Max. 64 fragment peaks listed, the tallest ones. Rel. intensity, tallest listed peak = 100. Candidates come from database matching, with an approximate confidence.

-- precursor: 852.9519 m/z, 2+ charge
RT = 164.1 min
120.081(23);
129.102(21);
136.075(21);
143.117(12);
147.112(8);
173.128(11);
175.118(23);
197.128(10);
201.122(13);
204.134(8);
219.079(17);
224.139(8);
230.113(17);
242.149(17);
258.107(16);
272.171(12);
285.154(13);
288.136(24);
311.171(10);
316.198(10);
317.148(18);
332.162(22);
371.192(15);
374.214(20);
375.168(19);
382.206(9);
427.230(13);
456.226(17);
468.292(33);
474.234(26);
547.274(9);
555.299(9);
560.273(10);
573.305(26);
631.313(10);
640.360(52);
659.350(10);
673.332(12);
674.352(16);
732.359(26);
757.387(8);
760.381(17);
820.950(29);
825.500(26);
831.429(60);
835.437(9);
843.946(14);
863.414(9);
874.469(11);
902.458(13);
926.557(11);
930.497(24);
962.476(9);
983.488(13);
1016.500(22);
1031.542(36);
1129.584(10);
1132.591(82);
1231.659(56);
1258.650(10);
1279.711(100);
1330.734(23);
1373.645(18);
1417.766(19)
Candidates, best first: {"MK(+27.99)SVVTTVVTAADAAGR": "65%", "(+27.99)-MKSVVTTVVTAADAAGR": "20%"}
Localization is not certain.
Measured neutral mass: 1703.889 Da
Fragment ions, assuming the first:
120.081(23) (unknown);
129.102(21) (unknown);
136.075(21) (unknown);
143.117(12) (unknown);
147.112(8) (unknown);
173.128(11) (int. VT-CO);
175.118(23) (y1);
197.128(10) (unknown);
201.122(13) (int. VT);
204.134(8) (unknown);
219.079(17) (unknown);
224.139(8) (unknown);
230.113(17) (unknown);
242.149(17) (unknown);
258.107(16) (int. AAD);
272.171(12) (unknown);
285.154(13) (unknown);
288.136(24) (b2);
311.171(10) (unknown);
316.198(10) (unknown);
317.148(18) (unknown);
332.162(22) (unknown);
371.192(15) (unknown);
374.214(20) (y4);
375.168(19) (b3);
382.206(9) (unknown);
427.230(13) (unknown);
456.226(17) (b4-H2O);
468.292(33) (unknown);
474.234(26) (b4);
547.274(9) (unknown);
555.299(9) (b5-H2O);
560.273(10) (y6);
573.305(26) (b5);
631.313(10) (y7);
640.360(52) (unknown);
659.350(10) (unknown);
673.332(12) (unknown);
674.352(16) (b6);
732.359(26) (y8);
757.387(8) (b7-H2O);
760.381(17) (unknown);
820.950(29) (unknown);
825.500(26) (unknown);
831.429(60) (y9);
835.437(9) (unknown);
843.946(14) (parent-H2O++);
863.414(9) (unknown);
874.469(11) (b8);
902.458(13) (unknown);
926.557(11) (unknown);
930.497(24) (y10);
962.476(9) (unknown);
983.488(13) (unknown);
1016.500(22) (unknown);
1031.542(36) (y11);
1129.584(10) (unknown);
1132.591(82) (y12);
1231.659(56) (y13);
1258.650(10) (unknown);
1279.711(100) (unknown);
1330.734(23) (y14);
1373.645(18) (unknown);
1417.766(19) (y15)

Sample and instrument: The sample: organism: Synechococcus; treatment: cyanophage infection. Proteins were subjected to digestion with trypsin. Recorded with HCD fragmentation (instrument: Q Exactive).